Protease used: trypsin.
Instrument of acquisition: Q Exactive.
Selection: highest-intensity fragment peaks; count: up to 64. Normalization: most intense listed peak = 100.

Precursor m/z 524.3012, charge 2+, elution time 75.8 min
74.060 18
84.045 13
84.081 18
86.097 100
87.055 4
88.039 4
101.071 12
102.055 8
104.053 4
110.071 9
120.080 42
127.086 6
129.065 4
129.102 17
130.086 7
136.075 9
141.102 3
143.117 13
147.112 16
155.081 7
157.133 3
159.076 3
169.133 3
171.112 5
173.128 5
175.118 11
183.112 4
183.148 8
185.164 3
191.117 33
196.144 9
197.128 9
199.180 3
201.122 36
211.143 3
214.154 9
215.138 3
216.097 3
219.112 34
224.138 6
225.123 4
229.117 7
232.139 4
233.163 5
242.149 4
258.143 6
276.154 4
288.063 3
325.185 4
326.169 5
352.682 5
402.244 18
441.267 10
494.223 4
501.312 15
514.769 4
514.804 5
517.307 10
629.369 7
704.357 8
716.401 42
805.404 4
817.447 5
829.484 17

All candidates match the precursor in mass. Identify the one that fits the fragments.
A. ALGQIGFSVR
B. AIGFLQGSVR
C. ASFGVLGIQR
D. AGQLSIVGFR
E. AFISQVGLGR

Selected: E, AFISQVGLGR. Matches among the b and y ions: 2 for A, 2 for B, 2 for C, 2 for D and 8 for E.

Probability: 0.99
Fragment annotation: y1 = 175.12, y2 = 232.14, y4 = 402.24, y5 = 501.31, y6 = 629.37, y7 = 716.40, y8 = 829.48, b2 = 219.11, a2 = 191.12, int. GL-28 = 143.12, int. GL = 171.11, int. IS-28 = 173.13, int. IS-18 = 183.11, int. IS = 201.12, int. SQ = 216.10, imm. Q-17 = 84.05, imm. L/I = 86.10, imm. Q = 101.07, imm. F = 120.08